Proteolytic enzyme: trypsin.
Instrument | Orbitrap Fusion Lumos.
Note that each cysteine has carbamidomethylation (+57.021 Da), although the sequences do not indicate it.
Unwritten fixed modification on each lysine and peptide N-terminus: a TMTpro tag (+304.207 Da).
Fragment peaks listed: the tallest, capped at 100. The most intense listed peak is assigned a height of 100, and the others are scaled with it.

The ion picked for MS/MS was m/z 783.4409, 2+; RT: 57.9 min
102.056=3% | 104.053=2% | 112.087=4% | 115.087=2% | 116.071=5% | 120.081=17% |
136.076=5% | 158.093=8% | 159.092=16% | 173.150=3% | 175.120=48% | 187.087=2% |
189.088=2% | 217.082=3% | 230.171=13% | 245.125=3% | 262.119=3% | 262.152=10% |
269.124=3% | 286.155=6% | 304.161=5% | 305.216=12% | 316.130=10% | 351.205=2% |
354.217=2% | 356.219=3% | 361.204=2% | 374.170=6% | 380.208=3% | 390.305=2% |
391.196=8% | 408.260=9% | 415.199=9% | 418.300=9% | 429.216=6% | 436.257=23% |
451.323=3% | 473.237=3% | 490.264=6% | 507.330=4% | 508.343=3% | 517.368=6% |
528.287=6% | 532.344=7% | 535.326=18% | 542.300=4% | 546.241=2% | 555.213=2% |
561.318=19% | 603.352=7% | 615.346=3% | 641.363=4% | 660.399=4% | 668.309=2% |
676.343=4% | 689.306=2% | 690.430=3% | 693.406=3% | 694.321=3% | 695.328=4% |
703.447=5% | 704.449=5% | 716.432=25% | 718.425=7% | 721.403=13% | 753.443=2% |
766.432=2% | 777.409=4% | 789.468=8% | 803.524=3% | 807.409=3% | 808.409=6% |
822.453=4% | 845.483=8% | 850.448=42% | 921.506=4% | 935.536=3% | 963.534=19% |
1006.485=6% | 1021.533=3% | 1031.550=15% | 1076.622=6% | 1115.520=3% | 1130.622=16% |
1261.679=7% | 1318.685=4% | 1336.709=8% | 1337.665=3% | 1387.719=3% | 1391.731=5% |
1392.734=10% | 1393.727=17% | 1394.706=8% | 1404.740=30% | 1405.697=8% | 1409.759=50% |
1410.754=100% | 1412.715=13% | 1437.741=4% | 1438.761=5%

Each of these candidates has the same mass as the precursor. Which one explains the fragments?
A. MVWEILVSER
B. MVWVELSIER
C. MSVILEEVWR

The answer is A, MVWEILVSER.

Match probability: 99%
Peak labels: imm(E) 102.056, imm(M) 104.053, imm(R-17) 112.087, y1-17 158.093, imm(W) 159.092, y1 175.120, y2-18 286.155, y2 304.161, tag ion 305.216, int. EIL 356.219, y3-17 374.170, y3 391.196, a1 408.260, int. VWE 415.199, int. WEI 429.216, b1 436.257, y4-17 473.237, y4 490.264, a2 507.330, int. VWEI 528.287, b2 535.326, int. WEIL 542.300, y5 603.352, a3 693.406, y6 716.432, b3 721.403, a4 822.453, y7 845.483, b4 850.448, a5 935.536, b5 963.534, y8 1031.550, b6 1076.622, y9 1130.622